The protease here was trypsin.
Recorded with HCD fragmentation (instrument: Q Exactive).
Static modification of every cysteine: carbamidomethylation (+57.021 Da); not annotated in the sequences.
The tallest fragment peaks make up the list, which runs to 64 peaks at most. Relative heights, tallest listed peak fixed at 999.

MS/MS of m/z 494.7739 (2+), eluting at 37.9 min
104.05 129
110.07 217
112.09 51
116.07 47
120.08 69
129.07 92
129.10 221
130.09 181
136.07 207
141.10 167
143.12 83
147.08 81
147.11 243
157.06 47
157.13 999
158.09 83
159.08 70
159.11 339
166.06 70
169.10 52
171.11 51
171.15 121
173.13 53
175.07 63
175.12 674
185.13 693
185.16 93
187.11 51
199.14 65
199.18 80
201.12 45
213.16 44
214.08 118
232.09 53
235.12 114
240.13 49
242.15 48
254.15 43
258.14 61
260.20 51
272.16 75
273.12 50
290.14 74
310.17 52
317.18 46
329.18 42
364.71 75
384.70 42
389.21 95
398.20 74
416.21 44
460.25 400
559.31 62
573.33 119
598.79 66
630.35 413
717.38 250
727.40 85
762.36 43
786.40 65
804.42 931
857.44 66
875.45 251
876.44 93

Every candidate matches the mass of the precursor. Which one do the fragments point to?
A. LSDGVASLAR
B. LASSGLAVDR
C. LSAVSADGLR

It is B, LASSGLAVDR.

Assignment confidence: 99%
Identified fragments:
* 112.09 = imm R-NH3
* 143.12 = internal-GL-CO
* 147.08 = internal-SS-CO
* 157.06 = internal-SS-H2O
* 157.13 = a2
* 158.09 = y1-NH3
* 159.08 = internal-AS
* 171.11 = internal-GL
* 175.07 = internal-SS
* 175.12 = y1
* 185.13 = b2
* 214.08 = internal-SSG-H2O
* 232.09 = internal-SSG
* 240.13 = internal-SGL-H2O
* 242.15 = internal-GLA
* 254.15 = b3-H2O
* 258.14 = internal-SGL
* 272.16 = b3
* 273.12 = y2-NH3
* 290.14 = y2
* 329.18 = internal-SGLA
* 389.21 = y3
* 398.20 = b5-H2O
* 416.21 = b5
* 460.25 = y4
* 573.33 = y5
* 630.35 = y6
* 717.38 = y7
* 804.42 = y8
* 857.44 = y9-H2O
* 875.45 = y9